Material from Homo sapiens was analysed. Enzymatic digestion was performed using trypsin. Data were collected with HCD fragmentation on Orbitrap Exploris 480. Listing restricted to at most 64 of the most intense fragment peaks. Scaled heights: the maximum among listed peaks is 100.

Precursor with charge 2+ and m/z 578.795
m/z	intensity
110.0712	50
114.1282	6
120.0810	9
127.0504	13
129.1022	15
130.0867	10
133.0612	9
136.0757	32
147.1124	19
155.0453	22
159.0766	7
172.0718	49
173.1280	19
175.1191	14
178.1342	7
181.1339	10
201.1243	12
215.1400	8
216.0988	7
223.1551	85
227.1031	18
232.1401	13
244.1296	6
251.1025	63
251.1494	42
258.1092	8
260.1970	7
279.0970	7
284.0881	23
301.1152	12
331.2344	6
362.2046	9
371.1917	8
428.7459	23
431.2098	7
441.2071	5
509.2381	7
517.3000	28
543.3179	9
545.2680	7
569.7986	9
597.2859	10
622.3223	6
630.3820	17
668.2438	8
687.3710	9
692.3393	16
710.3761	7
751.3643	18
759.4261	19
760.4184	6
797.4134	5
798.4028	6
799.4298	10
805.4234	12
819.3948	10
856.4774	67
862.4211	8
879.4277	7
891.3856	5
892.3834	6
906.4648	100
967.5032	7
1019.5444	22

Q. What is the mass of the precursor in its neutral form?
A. The neutral mass is 1155.575 Da, from (m/z − 1.00728) × 2.

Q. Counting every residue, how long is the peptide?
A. 11 residues.

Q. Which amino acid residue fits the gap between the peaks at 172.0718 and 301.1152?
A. The observed gap, 129.0434, agrees with the residue mass of glutamate (E), 129.0426.

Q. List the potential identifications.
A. GNEPEIGEALK (confidence 0.99)

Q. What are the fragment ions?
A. 856.4774 = y8, 172.0718 = b2, 517.3000 = y5, 284.0881 = b3-NH3, 428.7459 = y8^2, 155.0453 = b2-NH3, 759.4261 = y7, 147.1124 = y1, 630.3820 = y6, 129.1022 = y1-H2O, 301.1152 = b3, 597.2859 = int PEIGEA, 130.0867 = y1-NH3, 258.1092 = int GEA, 371.1917 = int IGEA, 967.5032 = y9-H2O, 260.1970 = y2, 331.2344 = y3

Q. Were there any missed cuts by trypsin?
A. No missed sites.

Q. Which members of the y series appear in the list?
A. y1, y2, y3, y5, y6, y7 and y8.

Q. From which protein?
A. Aldo-keto reductase family 1 member A1 (AKR1A1, P14550), residues 51 to 61.